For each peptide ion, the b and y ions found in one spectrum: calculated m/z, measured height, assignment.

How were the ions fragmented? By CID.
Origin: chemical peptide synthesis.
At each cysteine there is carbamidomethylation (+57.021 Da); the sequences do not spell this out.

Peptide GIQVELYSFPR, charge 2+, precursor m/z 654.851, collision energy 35
272.172 419 y2
299.171 189 b3
335.171 1 y5++
391.713 2 y6++
398.240 118 b4
419.240 999 y3
456.235 2 y7++
506.272 630 y4
527.282 209 b5
569.798 521 y9++
626.340 10 y10++
640.366 482 b6
669.336 761 y5
782.420 420 y6
803.430 519 b7
890.462 894 b8
911.462 482 y7
1010.531 345 y8
1037.530 280 b9
1134.583 22 b10
1138.589 42 y9

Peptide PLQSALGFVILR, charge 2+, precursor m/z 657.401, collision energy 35
211.144 66 b2
288.203 74 y2
339.203 376 b3
401.287 151 y3
409.268 13 y7++
426.235 60 b4
444.787 1 y8++
488.303 1 y9++
497.272 210 b5
500.355 168 y4
552.332 121 y10++
608.874 42 y11++
610.356 391 b6
647.424 228 y5
667.377 39 b7
704.445 999 y6
814.446 77 b8
817.529 829 y7
888.567 227 y8
913.514 102 b9
975.599 573 y9
1026.598 83 b10
1103.657 403 y10
1139.682 68 b11
1216.741 22 y11

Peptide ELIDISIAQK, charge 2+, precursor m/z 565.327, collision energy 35
243.134 97 b2
275.171 34 y2
330.208 2 y6++
346.208 153 y3
356.218 39 b3
387.721 2 y7++
444.263 170 y8++
459.293 130 y4
471.245 53 b4
500.806 9 y9++
546.325 999 y5
584.329 49 b5
659.409 174 y6
671.361 25 b6
774.436 424 y7
784.445 13 b7
855.482 9 b8
887.520 187 y8
983.541 17 b9
1000.604 2 y9

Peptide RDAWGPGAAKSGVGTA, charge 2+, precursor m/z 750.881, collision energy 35
248.124 18 y3
272.135 179 b2
343.172 106 b3
347.193 9 y4
381.211 5 y9++
404.214 23 y5
406.196 15 b8++
441.714 15 b9++
458.248 3 y11++
491.246 118 y6
505.762 19 b10++
529.252 695 b4
549.278 134 b11++
577.789 156 b12++
586.273 609 b5
615.317 66 y14++
619.341 383 y7
627.323 186 b13++
655.834 76 b14++
683.326 143 b6
690.378 233 y8
706.357 397 b15++
740.347 107 b7
761.415 22 y9
811.385 867 b8
818.437 25 y10
882.422 999 b9
915.489 209 y11
972.511 274 y12
1010.517 960 b10
1097.549 168 b11
1154.570 75 b12
1158.590 51 y13
1229.627 224 y14
1253.639 59 b13
1310.660 22 b14
1344.654 17 y15

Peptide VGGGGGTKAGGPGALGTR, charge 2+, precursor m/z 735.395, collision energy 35
214.119 1 b3
271.140 7 b4
276.167 14 y2
328.162 9 b5
333.188 89 y3
343.185 3 b9++
385.183 15 b6
393.217 7 y9++
400.206 2 b11++
428.735 6 y10++
446.272 112 y4
477.244 5 b13++
486.231 34 b7
492.783 54 y11++
517.309 42 y5
543.307 31 y12++
569.304 12 b15++
571.817 57 y13++
574.331 28 y6
600.328 87 y14++
614.326 139 b8
628.839 134 y15++
648.339 47 b17++
657.350 261 y16++
671.383 278 y7
685.860 541 y17++
728.405 217 y8
742.384 33 b10
785.426 967 y9
799.406 83 b11
856.464 999 y10
896.458 6 b12
953.480 17 b13
984.559 322 y11
1024.517 72 b14
1085.606 82 y12
1137.601 79 b15
1142.628 37 y13
1194.623 20 b16
1199.649 21 y14
1256.671 8 y15
1295.670 30 b17
1313.692 16 y16
1370.714 6 y17

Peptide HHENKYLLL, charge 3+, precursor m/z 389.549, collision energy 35
132.102 100 y1
138.066 1 b2++
202.587 4 b3++
245.186 33 y2
259.609 15 b4++
275.125 36 b2
323.656 24 b5++
325.218 6 y5++
358.270 6 y3
404.168 7 b3
405.188 20 b6++
446.761 5 y7++
461.730 136 b7++
515.290 2 y8++
518.211 999 b4
518.272 999 b8++
521.333 3 y4
646.306 42 b5
649.428 6 y5
763.471 3 y6
809.369 2 b6
892.514 1 y7
922.453 1 b7

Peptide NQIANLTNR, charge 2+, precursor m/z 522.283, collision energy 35
175.119 25 y1
243.109 565 b2
252.150 2 y4++
289.162 140 y2
309.172 1 y5++
344.690 4 y6++
356.193 431 b3
390.210 338 y3
401.233 9 y7++
427.230 189 b4
465.262 48 y8++
503.294 203 y4
541.273 45 b5
617.337 341 y5
654.357 139 b6
688.374 999 y6
755.405 68 b7
801.458 613 y7
869.448 18 b8
929.516 3 y8